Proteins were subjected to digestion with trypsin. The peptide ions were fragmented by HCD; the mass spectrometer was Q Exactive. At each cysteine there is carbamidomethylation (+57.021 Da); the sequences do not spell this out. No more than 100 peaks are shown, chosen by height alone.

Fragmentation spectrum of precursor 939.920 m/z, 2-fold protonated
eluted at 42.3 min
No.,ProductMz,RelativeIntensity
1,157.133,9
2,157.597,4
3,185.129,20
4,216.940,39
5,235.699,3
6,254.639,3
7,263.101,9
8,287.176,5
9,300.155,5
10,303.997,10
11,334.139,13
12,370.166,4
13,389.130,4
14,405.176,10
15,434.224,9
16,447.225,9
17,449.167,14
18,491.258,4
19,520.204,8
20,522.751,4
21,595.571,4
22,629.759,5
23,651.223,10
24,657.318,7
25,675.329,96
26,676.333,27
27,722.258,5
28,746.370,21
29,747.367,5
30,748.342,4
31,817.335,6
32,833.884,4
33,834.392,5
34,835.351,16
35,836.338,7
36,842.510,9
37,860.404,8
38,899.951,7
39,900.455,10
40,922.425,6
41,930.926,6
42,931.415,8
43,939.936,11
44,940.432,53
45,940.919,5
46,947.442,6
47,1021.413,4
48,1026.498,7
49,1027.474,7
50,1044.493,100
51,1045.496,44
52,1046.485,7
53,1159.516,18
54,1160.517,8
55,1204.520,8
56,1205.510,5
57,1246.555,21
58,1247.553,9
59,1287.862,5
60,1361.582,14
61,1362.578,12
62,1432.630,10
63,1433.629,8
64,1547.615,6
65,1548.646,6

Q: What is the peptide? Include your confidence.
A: IAFDADSDPSNAPGSGTEK
Estimated confidence: 0.98
Could also be: nothing close

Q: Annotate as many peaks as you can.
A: 157.133 = a2; 185.129 = b2; 263.101 = int(FD); 334.139 = int(AFD); 389.130 = int(DADS); 405.176 = int(AFDA); 434.224 = y4; 447.225 = b4; 449.167 = int(FDAD); 522.751 = y11^2; 657.318 = y7-H2O; 675.329 = y7; 676.333 = y7 13C; 746.370 = y8; 747.367 = y8 13C; 817.335 = b8-H2O; 835.351 = b8; 860.404 = y9; 930.926 = parent-H2O^2; 931.415 = parent-NH3^2; 947.442 = y10; 1026.498 = y11-H2O; 1027.474 = y11-NH3; 1044.493 = y11; 1045.496 = y11 13C; 1159.516 = y12; 1160.517 = y12 13C; 1204.520 = b12; 1246.555 = y13; 1247.553 = y13 13C; 1361.582 = y14; 1362.578 = y14 13C; 1432.630 = y15; 1433.629 = y15 13C